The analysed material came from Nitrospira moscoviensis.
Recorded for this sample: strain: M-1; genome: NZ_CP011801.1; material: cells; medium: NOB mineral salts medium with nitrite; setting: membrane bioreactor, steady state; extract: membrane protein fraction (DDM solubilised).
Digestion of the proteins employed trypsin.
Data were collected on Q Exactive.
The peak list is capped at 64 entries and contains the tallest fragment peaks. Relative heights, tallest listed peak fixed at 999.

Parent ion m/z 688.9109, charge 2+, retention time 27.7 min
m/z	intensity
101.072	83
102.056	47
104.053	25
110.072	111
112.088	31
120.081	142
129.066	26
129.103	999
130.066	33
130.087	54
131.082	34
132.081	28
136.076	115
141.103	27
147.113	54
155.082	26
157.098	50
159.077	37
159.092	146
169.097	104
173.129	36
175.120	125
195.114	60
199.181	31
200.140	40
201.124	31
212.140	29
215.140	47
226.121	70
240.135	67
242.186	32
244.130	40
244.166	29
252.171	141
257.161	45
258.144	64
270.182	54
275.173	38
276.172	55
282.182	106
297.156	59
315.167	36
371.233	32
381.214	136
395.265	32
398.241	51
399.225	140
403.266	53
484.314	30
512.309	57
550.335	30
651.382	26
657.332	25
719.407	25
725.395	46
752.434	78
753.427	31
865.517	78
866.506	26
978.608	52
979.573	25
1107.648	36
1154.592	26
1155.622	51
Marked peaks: y1 +K 147.113, y2 +Q 275.173, y3 +K 403.266, y4 +F 550.335, y5 +T 651.382, y6 +T 752.434, y7 +I 865.517, y8 +I 978.608, y9 +E 1107.648, b2 +(+27.99)-LK 270.182, b3 +E 399.225, b4 +I 512.309, y1-18 129.103, y1-17 130.087, y2-18 257.161, y2-17 258.144, b2-18 252.171, b3-18 381.214, a2 242.186, a3 371.233, a4 484.314, Imm-Q 101.072, Imm-E 102.056, Imm-F 120.081
Interpretation: (+27.99)-LKEIITTFKQK
Certainty: strong
Chemical formula: C64H109N15O18
Bond coverage: 9 of 10
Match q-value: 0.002
Protein match: ATP synthase subunit alpha (atpA, A0A0K2G725)
Position in protein: 489-499
Species: Nitrospira moscoviensis
Measured neutral mass: 1375.807 Da